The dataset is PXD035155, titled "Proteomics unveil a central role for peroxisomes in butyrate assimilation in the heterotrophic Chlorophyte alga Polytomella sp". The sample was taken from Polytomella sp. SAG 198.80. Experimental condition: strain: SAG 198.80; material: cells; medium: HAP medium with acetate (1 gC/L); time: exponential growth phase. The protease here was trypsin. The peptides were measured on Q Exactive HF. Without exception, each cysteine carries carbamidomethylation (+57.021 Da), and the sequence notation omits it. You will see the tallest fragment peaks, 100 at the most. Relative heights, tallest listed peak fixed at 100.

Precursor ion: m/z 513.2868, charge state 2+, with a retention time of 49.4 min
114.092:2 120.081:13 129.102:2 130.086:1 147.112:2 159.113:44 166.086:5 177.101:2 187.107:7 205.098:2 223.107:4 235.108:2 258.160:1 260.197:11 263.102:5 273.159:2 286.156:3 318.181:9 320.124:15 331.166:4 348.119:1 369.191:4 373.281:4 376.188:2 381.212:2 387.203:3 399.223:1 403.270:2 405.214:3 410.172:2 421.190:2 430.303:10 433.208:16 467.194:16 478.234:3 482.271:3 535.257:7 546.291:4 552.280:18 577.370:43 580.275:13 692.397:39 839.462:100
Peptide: SVFDFGLLK
ID confidence: high
Lower-ranked matches: -
Modifications: none
Theoretical neutral mass: 1024.5593 Da
Error: -0.3 ppm
Intensity explained: 79%
Backbone bonds with an ion: 7 of 8
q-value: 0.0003
Protein match: Phosphoglucomutase (A6XGS3)
Residues: 86-94
Order not shown by the fragments: S1-V2
Annotation: {"y7": 839.462, "a2": 159.113, "y5": 577.370, "y6": 692.397, "DFGL internal": 433.208, "FDFG internal": 467.194, "DFG internal": 320.124, "immonium F": 120.081, "y2": 260.197, "y4": 430.303, "FGL internal": 318.181, "b2": 187.107, "FD internal": 263.102, "y3": 373.281, "FD-CO internal": 235.108, "y1": 147.112, "FG-CO internal": 177.101, "FG internal": 205.098, "FDF internal": 410.172, "y1-H2O": 129.102, "y1-NH3": 130.086}